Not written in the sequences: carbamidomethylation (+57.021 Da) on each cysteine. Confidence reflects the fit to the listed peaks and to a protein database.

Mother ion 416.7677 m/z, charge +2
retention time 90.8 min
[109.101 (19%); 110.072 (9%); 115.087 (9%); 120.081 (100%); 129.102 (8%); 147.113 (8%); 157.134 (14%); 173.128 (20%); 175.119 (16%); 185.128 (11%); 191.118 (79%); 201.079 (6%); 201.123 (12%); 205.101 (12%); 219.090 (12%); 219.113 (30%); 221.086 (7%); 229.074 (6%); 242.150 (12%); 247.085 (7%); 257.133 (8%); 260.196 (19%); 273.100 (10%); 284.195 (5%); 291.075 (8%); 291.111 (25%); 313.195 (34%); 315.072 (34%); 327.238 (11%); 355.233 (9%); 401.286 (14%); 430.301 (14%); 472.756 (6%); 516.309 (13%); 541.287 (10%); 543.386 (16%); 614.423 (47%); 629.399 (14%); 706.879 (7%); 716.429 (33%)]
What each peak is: {"y1 +K": 147.113, "y2 +L": 260.196, "y4 +GI": 430.301, "y5 +L": 543.386, "y6 +A": 614.423, "b2 +AF": 219.113, "y1-H2O": 129.102, "a2": 191.118, "AL-CO internal": 157.134, "AL internal": 185.128, "ALG internal": 242.150, "LGI internal": 284.195, "ALGI internal": 355.233, "imm F": 120.081}
Assignment: AFALGILK (confidence 99%)
Mods: none
Molecular formula: C41H69N9O9
Theoretical neutral mass: 831.5218 Da
Cleavages seen: 5 of 7
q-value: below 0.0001
Protein: N-alpha-acetyltransferase 35, NatC auxiliary subunit (Naa35, Q6PHQ8)
Precursor neutral mass: 831.521 Da
Order not fixed by the main ion series: A1-F2, G5-I6

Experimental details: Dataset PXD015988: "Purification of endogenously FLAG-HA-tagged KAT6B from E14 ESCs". Species of origin: Mus musculus. Sample conditions: strain: E14 embryonic stem cells; material: nuclear extract; genotype: endogenous N-terminal FLAG-HA-tagged Kat6b; treatment: FLAG affinity purification, bait KAT6B; extract: anti-FLAG pull-down eluate, in-gel trypsin digest. Digestion of the proteins employed trypsin. Fragmentation was carried out by HCD, with Orbitrap Fusion Lumos as the instrument.